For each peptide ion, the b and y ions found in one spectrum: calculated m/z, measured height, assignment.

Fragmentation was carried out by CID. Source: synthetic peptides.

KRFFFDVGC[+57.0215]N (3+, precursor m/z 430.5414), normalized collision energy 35
```
Mz: 133.061 | abundance: 11 | ann: y1
Mz: 293.091 | abundance: 2 | ann: y2
Mz: 350.113 | abundance: 3 | ann: y3
Mz: 363.708 | abundance: 3 | ann: b5 2+
Mz: 421.221 | abundance: 16 | ann: b6 2+
Mz: 470.756 | abundance: 14 | ann: b7 2+
Mz: 499.266 | abundance: 21 | ann: b8 2+
Mz: 564.208 | abundance: 1 | ann: y5
Mz: 579.340 | abundance: 100 | ann: b4
```

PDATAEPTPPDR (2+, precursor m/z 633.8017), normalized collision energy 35
```
Mz: 456.209 | abundance: 46 | ann: b5
Mz: 585.299 | abundance: 38 | ann: y5
Mz: 682.352 | abundance: 100 | ann: y6
Mz: 811.394 | abundance: 34 | ann: y7
Mz: 880.405 | abundance: 2 | ann: b9
Mz: 1169.543 | abundance: 3 | ann: y11
```

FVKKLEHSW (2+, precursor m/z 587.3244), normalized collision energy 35
```
Mz: 205.097 | abundance: 8 | ann: y1
Mz: 247.144 | abundance: 14 | ann: b2
Mz: 292.129 | abundance: 38 | ann: y2
Mz: 336.161 | abundance: 3 | ann: y5 2+
Mz: 375.239 | abundance: 7 | ann: b3
Mz: 429.188 | abundance: 30 | ann: y3
Mz: 441.763 | abundance: 23 | ann: b7 2+
Mz: 464.256 | abundance: 100 | ann: y7 2+
Mz: 485.279 | abundance: 91 | ann: b8 2+
Mz: 503.334 | abundance: 9 | ann: b4
Mz: 513.790 | abundance: 14 | ann: y8 2+
Mz: 558.231 | abundance: 27 | ann: y4
Mz: 616.418 | abundance: 17 | ann: b5
Mz: 671.315 | abundance: 22 | ann: y5
Mz: 745.461 | abundance: 22 | ann: b6
Mz: 799.410 | abundance: 59 | ann: y6
Mz: 882.520 | abundance: 61 | ann: b7
Mz: 927.505 | abundance: 51 | ann: y7
Mz: 969.552 | abundance: 14 | ann: b8
```

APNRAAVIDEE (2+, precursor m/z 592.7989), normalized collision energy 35
```
Mz: 277.103 | abundance: 7 | ann: y2
Mz: 340.696 | abundance: 2 | ann: b7 2+
Mz: 392.130 | abundance: 27 | ann: y3
Mz: 397.238 | abundance: 4 | ann: b8 2+
Mz: 439.241 | abundance: 4 | ann: b4
Mz: 454.751 | abundance: 12 | ann: b9 2+
Mz: 505.214 | abundance: 35 | ann: y4
Mz: 508.754 | abundance: 1 | ann: y9 2+
Mz: 510.278 | abundance: 10 | ann: b5
Mz: 519.272 | abundance: 23 | ann: b10 2+
Mz: 557.280 | abundance: 6 | ann: y10 2+
Mz: 581.315 | abundance: 17 | ann: b6
Mz: 604.282 | abundance: 7 | ann: y5
Mz: 675.320 | abundance: 3 | ann: y6
Mz: 680.384 | abundance: 74 | ann: b7
Mz: 746.357 | abundance: 2 | ann: y7
Mz: 793.468 | abundance: 100 | ann: b8
Mz: 908.495 | abundance: 32 | ann: b9
Mz: 1016.501 | abundance: 2 | ann: y9
Mz: 1037.537 | abundance: 8 | ann: b10
```

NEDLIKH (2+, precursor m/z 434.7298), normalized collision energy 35
```
Mz: 156.077 | abundance: 65 | ann: y1
Mz: 244.093 | abundance: 39 | ann: b2
Mz: 255.674 | abundance: 1 | ann: y4 2+
Mz: 284.172 | abundance: 16 | ann: y2
Mz: 313.187 | abundance: 6 | ann: y5 2+
Mz: 357.195 | abundance: 3 | ann: b6 2+
Mz: 359.120 | abundance: 29 | ann: b3
Mz: 377.708 | abundance: 22 | ann: y6 2+
Mz: 397.256 | abundance: 22 | ann: y3
Mz: 472.204 | abundance: 35 | ann: b4
Mz: 510.340 | abundance: 29 | ann: y4
Mz: 585.288 | abundance: 35 | ann: b5
Mz: 625.367 | abundance: 100 | ann: y5
Mz: 713.383 | abundance: 4 | ann: b6
Mz: 754.409 | abundance: 7 | ann: y6
```

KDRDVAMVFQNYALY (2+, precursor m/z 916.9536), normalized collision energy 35
```
Mz: 295.165 | abundance: 1 | ann: y2
Mz: 400.230 | abundance: 1 | ann: b3
Mz: 515.257 | abundance: 6 | ann: b4
Mz: 529.266 | abundance: 1 | ann: y4
Mz: 595.803 | abundance: 1 | ann: b10 2+
Mz: 614.326 | abundance: 6 | ann: b5
Mz: 643.309 | abundance: 2 | ann: y5
Mz: 652.824 | abundance: 6 | ann: b11 2+
Mz: 685.363 | abundance: 13 | ann: b6
Mz: 734.356 | abundance: 15 | ann: b12 2+
Mz: 769.875 | abundance: 28 | ann: b13 2+
Mz: 771.367 | abundance: 7 | ann: y6
Mz: 795.393 | abundance: 2 | ann: y13 2+
Mz: 816.403 | abundance: 21 | ann: b7
Mz: 826.417 | abundance: 100 | ann: b14 2+
Mz: 852.906 | abundance: 2 | ann: y14 2+
Mz: 1017.504 | abundance: 2 | ann: y8
Mz: 1062.540 | abundance: 14 | ann: b9
Mz: 1148.544 | abundance: 4 | ann: y9
Mz: 1190.599 | abundance: 11 | ann: b10
Mz: 1219.582 | abundance: 1 | ann: y10
Mz: 1304.642 | abundance: 6 | ann: b11
Mz: 1318.650 | abundance: 1 | ann: y11
Mz: 1467.705 | abundance: 2 | ann: b12
Mz: 1538.742 | abundance: 2 | ann: b13
Mz: 1589.778 | abundance: 3 | ann: y13
Mz: 1704.805 | abundance: 1 | ann: y14
```

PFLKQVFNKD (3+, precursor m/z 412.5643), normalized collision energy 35
```
Mz: 134.045 | abundance: 4 | ann: y1
Mz: 243.657 | abundance: 8 | ann: b4 2+
Mz: 245.128 | abundance: 24 | ann: b2
Mz: 262.140 | abundance: 10 | ann: y2
Mz: 307.687 | abundance: 6 | ann: b5 2+
Mz: 311.663 | abundance: 5 | ann: y5 2+
Mz: 357.221 | abundance: 17 | ann: b6 2+
Mz: 358.213 | abundance: 22 | ann: b3
Mz: 375.693 | abundance: 65 | ann: y6 2+
Mz: 376.183 | abundance: 17 | ann: y3
Mz: 430.755 | abundance: 4 | ann: b7 2+
Mz: 439.740 | abundance: 13 | ann: y7 2+
Mz: 486.307 | abundance: 17 | ann: b4
Mz: 487.777 | abundance: 20 | ann: b8 2+
Mz: 496.282 | abundance: 100 | ann: y8 2+
Mz: 523.251 | abundance: 35 | ann: y4
Mz: 551.824 | abundance: 24 | ann: b9 2+
Mz: 569.816 | abundance: 99 | ann: y9 2+
Mz: 614.366 | abundance: 4 | ann: b5
Mz: 622.320 | abundance: 19 | ann: y5
Mz: 713.434 | abundance: 3 | ann: b6
Mz: 750.378 | abundance: 5 | ann: y6
Mz: 860.503 | abundance: 2 | ann: b7
Mz: 878.473 | abundance: 2 | ann: y7
Mz: 974.546 | abundance: 2 | ann: b8
```

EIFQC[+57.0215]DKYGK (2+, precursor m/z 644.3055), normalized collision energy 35
```
Mz: 204.134 | abundance: 7 | ann: y2
Mz: 243.134 | abundance: 7 | ann: b2
Mz: 367.198 | abundance: 23 | ann: y3
Mz: 385.679 | abundance: 2 | ann: y6 2+
Mz: 390.202 | abundance: 2 | ann: b3
Mz: 449.708 | abundance: 4 | ann: y7 2+
Mz: 495.293 | abundance: 36 | ann: y4
Mz: 518.261 | abundance: 3 | ann: b4
Mz: 523.242 | abundance: 100 | ann: y8 2+
Mz: 571.253 | abundance: 5 | ann: b9 2+
Mz: 579.784 | abundance: 24 | ann: y9 2+
Mz: 610.320 | abundance: 15 | ann: y5
Mz: 678.292 | abundance: 3 | ann: b5
Mz: 770.350 | abundance: 63 | ann: y6
Mz: 793.319 | abundance: 12 | ann: b6
Mz: 898.409 | abundance: 29 | ann: y7
Mz: 921.413 | abundance: 5 | ann: b7
Mz: 1045.477 | abundance: 46 | ann: y8
Mz: 1084.477 | abundance: 15 | ann: b8
Mz: 1141.498 | abundance: 12 | ann: b9
```

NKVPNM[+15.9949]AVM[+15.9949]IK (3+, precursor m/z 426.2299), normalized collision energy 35
```
Mz: 147.113 | abundance: 3 | ann: y1
Mz: 243.145 | abundance: 2 | ann: b2
Mz: 253.654 | abundance: 3 | ann: y4 2+
Mz: 260.197 | abundance: 4 | ann: y2
Mz: 277.158 | abundance: 2 | ann: b5 2+
Mz: 289.173 | abundance: 7 | ann: y5 2+
Mz: 342.214 | abundance: 53 | ann: b3
Mz: 350.676 | abundance: 51 | ann: b6 2+
Mz: 362.690 | abundance: 16 | ann: y6 2+
Mz: 386.195 | abundance: 30 | ann: b7 2+
Mz: 407.232 | abundance: 50 | ann: y3
Mz: 419.712 | abundance: 71 | ann: y7 2+
Mz: 435.729 | abundance: 3 | ann: b8 2+
Mz: 439.266 | abundance: 2 | ann: b4
Mz: 468.238 | abundance: 59 | ann: y8 2+
Mz: 506.301 | abundance: 42 | ann: y4
Mz: 509.246 | abundance: 6 | ann: b9 2+
Mz: 517.772 | abundance: 7 | ann: y9 2+
Mz: 553.309 | abundance: 11 | ann: b5
Mz: 565.788 | abundance: 100 | ann: b10 2+
Mz: 577.338 | abundance: 40 | ann: y5
Mz: 581.820 | abundance: 16 | ann: y10 2+
Mz: 700.345 | abundance: 3 | ann: b6
Mz: 771.382 | abundance: 2 | ann: b7
```

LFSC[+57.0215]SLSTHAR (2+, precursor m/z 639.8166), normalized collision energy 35
```
Mz: 246.156 | abundance: 10 | ann: y2
Mz: 261.160 | abundance: 13 | ann: b2
Mz: 286.151 | abundance: 2 | ann: y5 2+
Mz: 342.693 | abundance: 1 | ann: y6 2+
Mz: 348.192 | abundance: 10 | ann: b3
Mz: 383.215 | abundance: 16 | ann: y3
Mz: 466.224 | abundance: 19 | ann: y8 2+
Mz: 484.263 | abundance: 16 | ann: y4
Mz: 508.222 | abundance: 48 | ann: b4
Mz: 509.740 | abundance: 100 | ann: y9 2+
Mz: 517.242 | abundance: 4 | ann: b9 2+
Mz: 552.761 | abundance: 5 | ann: b10 2+
Mz: 571.295 | abundance: 57 | ann: y5
Mz: 583.275 | abundance: 49 | ann: y10 2+
Mz: 595.254 | abundance: 6 | ann: b5
Mz: 684.379 | abundance: 27 | ann: y6
Mz: 708.339 | abundance: 30 | ann: b6
Mz: 771.411 | abundance: 38 | ann: y7
Mz: 795.371 | abundance: 4 | ann: b7
Mz: 896.418 | abundance: 1 | ann: b8
Mz: 931.441 | abundance: 30 | ann: y8
Mz: 1018.473 | abundance: 62 | ann: y9
Mz: 1033.477 | abundance: 15 | ann: b9
Mz: 1104.514 | abundance: 13 | ann: b10
```

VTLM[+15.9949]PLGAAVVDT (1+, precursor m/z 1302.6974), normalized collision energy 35
```
Mz: 461.243 | abundance: 2 | ann: b4
Mz: 632.325 | abundance: 2 | ann: y7
Mz: 671.380 | abundance: 9 | ann: b6
Mz: 728.401 | abundance: 4 | ann: b7
Mz: 745.409 | abundance: 2 | ann: y8
Mz: 799.438 | abundance: 21 | ann: b8
Mz: 842.462 | abundance: 50 | ann: y9
Mz: 870.475 | abundance: 41 | ann: b9
Mz: 969.544 | abundance: 91 | ann: b10
Mz: 989.497 | abundance: 12 | ann: y10
Mz: 1068.612 | abundance: 90 | ann: b11
Mz: 1102.581 | abundance: 8 | ann: y11
Mz: 1183.639 | abundance: 100 | ann: b12
```